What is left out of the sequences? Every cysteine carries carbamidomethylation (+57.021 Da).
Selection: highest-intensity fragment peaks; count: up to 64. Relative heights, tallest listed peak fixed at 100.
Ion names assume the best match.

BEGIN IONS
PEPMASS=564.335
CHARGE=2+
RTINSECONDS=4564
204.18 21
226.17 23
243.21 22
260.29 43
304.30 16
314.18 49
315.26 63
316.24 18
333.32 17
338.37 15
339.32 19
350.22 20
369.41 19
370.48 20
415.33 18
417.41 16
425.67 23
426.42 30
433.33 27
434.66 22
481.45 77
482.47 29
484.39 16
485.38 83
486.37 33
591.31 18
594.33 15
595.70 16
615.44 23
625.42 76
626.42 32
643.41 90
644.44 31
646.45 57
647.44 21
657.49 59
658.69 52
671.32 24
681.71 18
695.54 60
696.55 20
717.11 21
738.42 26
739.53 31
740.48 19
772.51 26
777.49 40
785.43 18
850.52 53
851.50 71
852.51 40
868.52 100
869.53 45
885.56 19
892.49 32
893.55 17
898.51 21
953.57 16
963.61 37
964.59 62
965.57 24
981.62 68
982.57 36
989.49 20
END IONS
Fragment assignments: 243.21 is y2-17 or y4(2+) | 260.29 is y2 | 415.33 is b3-18 | 433.33 is b3 | 485.38 is y4 | 486.37 is y4 13C | 615.44 is a5 | 625.42 is b5-18 | 626.42 is b5-18 13C | 643.41 is b5 | 644.44 is b5 13C | 695.54 is y6 | 696.55 is y6 13C | 850.52 is b7-18 | 851.50 is y7 | 852.51 is y7 13C | 868.52 is b7 | 869.53 is b7 13C | 953.57 is a8 | 963.61 is b8-18 | 981.62 is b8 | 982.57 is b8 13C
Best hit: EFRPLPQLK
Posterior probability: 95%
Alternatives: nothing close
PTMs: none
Observed mass: 1126.655 Da
Order not fixed by the main ion series: E1-F2, P4-L5, P6-Q7

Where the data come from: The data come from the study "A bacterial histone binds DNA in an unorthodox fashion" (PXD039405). Digested with trypsin. Fragmentation | CID. Low-resolution MS/MS; allow 0.5 m/z on fragment masses.